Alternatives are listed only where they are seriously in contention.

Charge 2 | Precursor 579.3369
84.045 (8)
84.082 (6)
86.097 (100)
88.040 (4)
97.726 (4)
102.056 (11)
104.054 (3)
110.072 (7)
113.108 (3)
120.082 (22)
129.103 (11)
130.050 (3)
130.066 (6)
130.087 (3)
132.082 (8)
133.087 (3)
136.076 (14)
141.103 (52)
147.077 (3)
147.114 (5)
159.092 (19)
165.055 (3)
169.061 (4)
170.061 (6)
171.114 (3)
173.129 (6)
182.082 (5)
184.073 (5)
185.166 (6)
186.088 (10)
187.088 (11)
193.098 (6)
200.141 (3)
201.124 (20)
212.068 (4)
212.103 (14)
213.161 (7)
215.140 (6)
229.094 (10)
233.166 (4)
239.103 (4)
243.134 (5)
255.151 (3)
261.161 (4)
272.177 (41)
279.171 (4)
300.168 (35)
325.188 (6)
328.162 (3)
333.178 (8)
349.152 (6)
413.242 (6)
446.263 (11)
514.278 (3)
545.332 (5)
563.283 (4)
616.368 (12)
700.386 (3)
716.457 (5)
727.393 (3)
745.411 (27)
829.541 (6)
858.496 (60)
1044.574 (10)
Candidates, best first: {"IWIEAVLGEK": 0.99}
Monoisotopic mass: 1156.6492 Da
Mass error: +8.7 ppm
Bond coverage: 8 of 9
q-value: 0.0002
Protein match: Myophilin-like protein (NEMVEDRAFT_v1g203298, A7RWR1)
Precursor neutral mass: 1156.659 Da
What each peak is:
y1 +K 147.11
y3 +GE 333.18
y4 +L 446.26
y5 +V 545.33
y6 +A 616.37
y7 +E 745.41
y8 +I 858.50
y9 +W 1044.57
b2 +IW 300.17
y1-H2O 129.10
y1-NH3 130.09
y9-NH3 2+ 514.28
a2 272.18
internal AV 171.11
internal VL-CO 185.17
internal VL 213.16
internal IE-CO 215.14
internal IE 243.13
internal IEAV 413.24
imm. E-H2O 84.05
imm. K-NH3 84.08
imm. L/I 86.10
imm. E 102.06
imm. W 159.09

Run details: Organism(s): Nematostella vectensis. Conditions of this sample: material: whole polyps (3 females pooled); strain: North Carolina population; treatment: control (20 °C, normal conditions). Protease: trypsin. The measurements used Q Exactive as the mass spectrometer and HCD for fragmentation.